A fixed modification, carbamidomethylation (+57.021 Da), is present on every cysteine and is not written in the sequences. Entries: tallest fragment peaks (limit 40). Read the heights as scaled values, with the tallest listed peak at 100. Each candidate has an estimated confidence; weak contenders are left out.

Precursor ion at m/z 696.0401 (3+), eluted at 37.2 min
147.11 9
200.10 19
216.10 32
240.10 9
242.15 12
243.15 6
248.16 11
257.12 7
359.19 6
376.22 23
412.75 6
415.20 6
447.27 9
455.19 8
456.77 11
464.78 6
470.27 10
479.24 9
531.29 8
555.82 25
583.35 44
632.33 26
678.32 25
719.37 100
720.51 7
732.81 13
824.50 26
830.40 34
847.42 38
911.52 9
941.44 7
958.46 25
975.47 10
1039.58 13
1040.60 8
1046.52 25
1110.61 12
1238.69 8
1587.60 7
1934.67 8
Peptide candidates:
1. KAAAQLLQSQAQQSGAQQTK selected as M+1: probable
PTMs: none
Elemental formula: C86H149N29O31
Share of listed intensity explained: 82%
Measured neutral mass: 2085.098 Da (M+1 peak)
Order not fixed by the main ion series: K1-Q5, L7-Q8, G15-Q17
Annotated peaks:
147.11 9 y1
200.10 19 internal AQ
216.10 32 internal QS
240.10 9 none
242.15 12 internal QL
243.15 6 none
248.16 11 y2
257.12 7 internal QQ
359.19 6 y3-NH3
376.22 23 y3
412.75 6 b8^2
415.20 6 y8-H2O^2
447.27 9 b9-H2O^2
455.19 8 none
456.77 11 none
464.78 6 none
470.27 10 b5
479.24 9 y9-H2O^2
531.29 8 none
555.82 25 b11^2
583.35 44 b6
632.33 26 y6
678.32 25 none
719.37 100 y7
720.51 7 none
732.81 13 none
824.50 26 b8
830.40 34 y8-NH3
847.42 38 y8
911.52 9 b9
941.44 7 none
958.46 25 y9-NH3
975.47 10 y9
1039.58 13 b10
1040.60 8 none
1046.52 25 y10
1110.61 12 b11
1238.69 8 b12
1587.60 7 none
1934.67 8 none

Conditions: Organism of origin: Homo sapiens. Conditions of this sample: strain: HCA2-hTert; material: primary fibroblasts; genotype: ATG7 knockout; treatment: heavy SILAC labeling (13C6 Arg, 13C6 Lys); time: 2 days of labeling; medium: SILAC MEM with 15% dialyzed FBS; setting: confluent quiescent culture. Protease used: trypsin. Ions fragmented via HCD.